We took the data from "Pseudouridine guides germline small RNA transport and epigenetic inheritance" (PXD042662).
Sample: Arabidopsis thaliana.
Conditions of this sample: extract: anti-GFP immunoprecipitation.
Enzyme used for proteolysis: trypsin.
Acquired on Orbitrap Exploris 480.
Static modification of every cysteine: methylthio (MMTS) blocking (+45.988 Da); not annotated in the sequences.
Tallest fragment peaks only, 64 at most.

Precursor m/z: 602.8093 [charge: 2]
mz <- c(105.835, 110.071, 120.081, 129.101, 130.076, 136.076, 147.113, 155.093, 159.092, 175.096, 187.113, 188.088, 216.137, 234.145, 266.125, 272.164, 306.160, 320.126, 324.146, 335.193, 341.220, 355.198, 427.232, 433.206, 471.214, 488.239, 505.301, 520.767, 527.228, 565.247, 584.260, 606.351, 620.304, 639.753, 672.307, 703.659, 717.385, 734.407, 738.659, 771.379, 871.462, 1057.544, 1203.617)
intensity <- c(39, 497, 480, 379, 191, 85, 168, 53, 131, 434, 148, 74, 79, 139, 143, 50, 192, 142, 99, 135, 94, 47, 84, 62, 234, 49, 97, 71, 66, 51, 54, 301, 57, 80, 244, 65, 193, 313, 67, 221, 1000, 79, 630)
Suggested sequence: FWHQTGLTSK [0.99]
Modified residues: none | Chemical formula: C56H81N15O15 | Matched intensity: 62% | Stretches of unproven order: G6-L7
Fragment ions:
110.071	imm(H)
120.081	imm(F)
129.101	y1-H2O+
147.113	y1+
159.092	imm(W)
216.137	y2-H2O+
234.145	y2+
266.125	HQ internal
306.160	a2+
324.146	WH internal
335.193	y3+
427.232	y8-H2O++
471.214	b3+
505.301	y5+
520.767	y9-NH3++
606.351	y6+
717.385	y7-NH3+
734.407	y7+
871.462	y8+
1057.544	y9+